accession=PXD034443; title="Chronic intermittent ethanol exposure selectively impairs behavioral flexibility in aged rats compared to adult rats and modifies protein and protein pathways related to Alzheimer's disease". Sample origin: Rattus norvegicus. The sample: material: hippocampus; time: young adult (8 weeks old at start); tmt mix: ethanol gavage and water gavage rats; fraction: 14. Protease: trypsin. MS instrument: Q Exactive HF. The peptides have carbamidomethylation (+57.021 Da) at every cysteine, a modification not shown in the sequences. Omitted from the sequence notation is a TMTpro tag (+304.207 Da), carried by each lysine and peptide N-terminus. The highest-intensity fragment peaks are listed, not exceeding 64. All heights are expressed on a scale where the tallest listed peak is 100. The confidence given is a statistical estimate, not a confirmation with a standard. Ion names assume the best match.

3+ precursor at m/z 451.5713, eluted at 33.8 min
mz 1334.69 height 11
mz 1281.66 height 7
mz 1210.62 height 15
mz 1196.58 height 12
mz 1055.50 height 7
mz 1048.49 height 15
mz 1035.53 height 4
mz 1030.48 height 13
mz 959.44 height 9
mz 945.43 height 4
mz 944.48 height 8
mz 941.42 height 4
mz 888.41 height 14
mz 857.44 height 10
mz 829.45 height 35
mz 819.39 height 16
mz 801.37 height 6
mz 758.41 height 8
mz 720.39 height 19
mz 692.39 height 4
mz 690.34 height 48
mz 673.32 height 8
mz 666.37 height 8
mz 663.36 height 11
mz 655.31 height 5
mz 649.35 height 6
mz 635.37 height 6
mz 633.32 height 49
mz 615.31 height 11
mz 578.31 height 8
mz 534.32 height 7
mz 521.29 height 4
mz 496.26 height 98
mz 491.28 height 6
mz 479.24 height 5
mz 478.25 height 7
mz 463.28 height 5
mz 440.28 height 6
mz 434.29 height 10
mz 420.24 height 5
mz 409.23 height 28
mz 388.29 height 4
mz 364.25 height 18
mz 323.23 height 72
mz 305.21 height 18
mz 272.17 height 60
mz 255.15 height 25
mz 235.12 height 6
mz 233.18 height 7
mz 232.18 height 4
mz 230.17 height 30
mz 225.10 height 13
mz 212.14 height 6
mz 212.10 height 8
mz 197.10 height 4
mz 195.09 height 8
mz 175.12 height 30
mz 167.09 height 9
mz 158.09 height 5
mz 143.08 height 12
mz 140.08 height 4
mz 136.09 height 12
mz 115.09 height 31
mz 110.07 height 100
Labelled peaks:
- y1 +R, 175.12
- y2 +P, 272.17
- y3 +H, 409.23
- y4 +S, 496.26
- y5 +H, 633.32
- y6 +G, 690.34
- y7 +E, 819.39
- b3 +AAS, 534.32
- b4 +E, 663.36
- b5 +G, 720.39
- b6 +H, 857.44
- b7 +S, 944.48
- y1-NH3, 158.09
- y2-NH3, 255.15
- y4-H2O, 478.25
- y4-NH3, 479.24
- y5-H2O, 615.31
- y6-NH3, 673.32
- y7-H2O, 801.37
- y8-H2O, 888.41
- y9-H2O, 959.44
- a4, 635.37
- a5, 692.39
- a6, 829.45
- internal GH-CO, 167.09
- internal GH, 195.09
- internal HS-CO, 197.10
- internal HS, 225.10
- internal HP, 235.12
- H immonium, 110.07
- cleaved tag, 305.21
Possible sequences: {"AASEGHSHPR": 0.98}
PTMs: only the fixed ones
Molecular formula: C50[13C]7H90N18[15N]2O18
Calculated monoisotopic mass: 1351.6918 Da
Error: +0.2 ppm
Explained intensity: 65%
Bonds covered: 7 of 9
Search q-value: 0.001
Cleavage: one end was not made by the enzyme
Order not fixed by the main ion series: A1-S3